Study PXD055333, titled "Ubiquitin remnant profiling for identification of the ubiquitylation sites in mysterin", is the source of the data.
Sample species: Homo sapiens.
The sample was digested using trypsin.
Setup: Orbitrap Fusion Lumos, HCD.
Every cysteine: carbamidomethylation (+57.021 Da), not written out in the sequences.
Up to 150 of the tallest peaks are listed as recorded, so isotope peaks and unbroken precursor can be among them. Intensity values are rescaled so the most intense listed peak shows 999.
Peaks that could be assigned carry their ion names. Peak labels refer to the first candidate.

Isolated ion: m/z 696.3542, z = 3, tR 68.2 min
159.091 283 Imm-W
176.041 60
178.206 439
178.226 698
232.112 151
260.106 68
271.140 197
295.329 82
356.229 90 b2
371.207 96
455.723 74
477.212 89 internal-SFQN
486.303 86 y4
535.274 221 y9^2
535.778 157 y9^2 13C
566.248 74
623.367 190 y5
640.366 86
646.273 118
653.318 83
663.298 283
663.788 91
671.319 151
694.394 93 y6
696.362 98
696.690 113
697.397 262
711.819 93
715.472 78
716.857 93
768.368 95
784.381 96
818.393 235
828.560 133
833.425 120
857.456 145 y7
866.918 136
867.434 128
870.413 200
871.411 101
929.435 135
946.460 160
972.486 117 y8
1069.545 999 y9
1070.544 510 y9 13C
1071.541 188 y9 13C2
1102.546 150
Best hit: LK[GG]SFQNWPDYAHLTPR (highly likely, 90%)
Modified residues: a diglycine remnant of ubiquitin on K2; Monoisotopic mass: 2086.0385 Da; Precursor error: +1.1 ppm; From protein: E3 ubiquitin-protein ligase XIAP (XIAP, P98170); Position in protein: 167-182; Taxon: Homo sapiens; Order taken from the database: L1-K2, S3-W7, L13-R16